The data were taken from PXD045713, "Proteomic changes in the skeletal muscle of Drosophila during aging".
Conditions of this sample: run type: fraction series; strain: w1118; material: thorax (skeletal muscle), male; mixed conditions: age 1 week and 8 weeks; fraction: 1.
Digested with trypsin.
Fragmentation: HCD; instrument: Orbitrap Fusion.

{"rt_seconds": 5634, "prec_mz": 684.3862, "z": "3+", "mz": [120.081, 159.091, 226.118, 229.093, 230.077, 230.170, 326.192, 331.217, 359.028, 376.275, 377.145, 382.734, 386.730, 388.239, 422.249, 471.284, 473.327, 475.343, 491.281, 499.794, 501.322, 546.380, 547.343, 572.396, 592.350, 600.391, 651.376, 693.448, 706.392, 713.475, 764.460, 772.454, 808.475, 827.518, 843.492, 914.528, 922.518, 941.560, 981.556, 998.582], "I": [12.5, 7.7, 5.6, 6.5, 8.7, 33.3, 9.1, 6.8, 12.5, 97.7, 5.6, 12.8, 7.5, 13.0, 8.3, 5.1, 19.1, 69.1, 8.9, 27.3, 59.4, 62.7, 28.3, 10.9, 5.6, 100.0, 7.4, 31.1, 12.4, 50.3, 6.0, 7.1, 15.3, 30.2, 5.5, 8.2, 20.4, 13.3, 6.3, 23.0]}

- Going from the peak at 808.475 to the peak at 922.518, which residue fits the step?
  The match is asparagine (N): gap 114.043, residue mass 114.043.

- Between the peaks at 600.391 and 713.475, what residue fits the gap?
  The difference is 113.084, which corresponds to leucine or isoleucine (L/I), residue mass 113.084.

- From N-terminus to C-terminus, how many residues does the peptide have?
  Length: 15 residues.

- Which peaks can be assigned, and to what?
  [(120.08, "imm(F)"), (229.09, "int. NN"), (230.08, "int. ND"), (230.17, "tag ion"), (331.22, "b1"), (376.28, "y1"), (377.15, "int. NDF"), (388.24, "b2"), (473.33, "a3"), (475.34, "y2"), (501.32, "b3"), (546.38, "y3"), (572.40, "a4"), (600.39, "b4"), (693.45, "y4"), (713.48, "b5"), (808.48, "y5"), (827.52, "b6"), (922.52, "y6"), (941.56, "b7"), (981.56, "b8-NH3"), (998.58, "b8")]

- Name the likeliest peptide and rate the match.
  [TMT6plex]-TGIVLNNGMNDFAVK[TMT6plex], probability 0.99

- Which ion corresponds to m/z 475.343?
  m/z: 475.343 | Ion: y2 | Description: the last 2 residues (VK), charge 1+

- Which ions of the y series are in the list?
  y1, y2, y3, y4, y5 and y6.

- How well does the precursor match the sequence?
  Using the theoretical m/z of 684.3835, one obtains an error of +3.9 ppm.